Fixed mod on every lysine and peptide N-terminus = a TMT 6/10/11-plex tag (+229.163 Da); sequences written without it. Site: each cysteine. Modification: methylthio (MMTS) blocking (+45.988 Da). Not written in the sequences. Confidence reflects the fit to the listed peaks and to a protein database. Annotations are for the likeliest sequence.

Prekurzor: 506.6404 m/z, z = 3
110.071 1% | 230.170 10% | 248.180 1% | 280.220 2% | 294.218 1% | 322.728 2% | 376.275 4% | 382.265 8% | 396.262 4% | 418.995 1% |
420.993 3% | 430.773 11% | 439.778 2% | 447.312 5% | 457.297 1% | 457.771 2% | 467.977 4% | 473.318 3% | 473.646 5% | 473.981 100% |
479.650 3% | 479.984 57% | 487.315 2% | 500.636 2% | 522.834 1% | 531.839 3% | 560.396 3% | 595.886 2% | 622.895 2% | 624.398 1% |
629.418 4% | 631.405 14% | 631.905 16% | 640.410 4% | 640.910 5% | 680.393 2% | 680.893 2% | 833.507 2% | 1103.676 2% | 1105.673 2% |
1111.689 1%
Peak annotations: 473.98 is precursor-H3PO4+++; 430.77 is b(4)-H3PO4++; 230.17 is whole tag; 447.31 is y(2); 396.26 is b(3)++; 376.28 is y(1); 629.42 is y(4)-H3PO4; 560.40 is y(3); 487.32 is b(5)-H3PO4++; 322.73 is b(2)++; 833.51 is y(6)-H3PO4; 500.64 is precursor-H2O+++; 522.83 is b(6)-H3PO4++; 294.22 is b(1)++
Peptide matches:
* KGFS[Phospho]IAK 99%
Chemical formula: C59[13C]12H120N12[15N]3O18P
Cleavages seen: 6 of 6
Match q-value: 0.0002
Source protein: Gamma-synuclein (Sncg, Q9Z0F7)
Measured neutral mass: 1516.899 Da

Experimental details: The sample was taken from Mus musculus. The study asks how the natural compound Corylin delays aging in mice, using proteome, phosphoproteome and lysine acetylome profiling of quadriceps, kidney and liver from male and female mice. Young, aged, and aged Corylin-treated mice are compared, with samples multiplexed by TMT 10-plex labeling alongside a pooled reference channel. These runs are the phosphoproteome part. Recorded for this sample: strain: C57BL/6J; material: quadriceps muscle; extract: TiO2 phosphopeptide enrichment (acetyl-lysine flow-through); sex: female; mixed groups: young, aged, aged + Corylin, pooled reference. Cleaved with trypsin. Mass spectrometer: Orbitrap Fusion Lumos.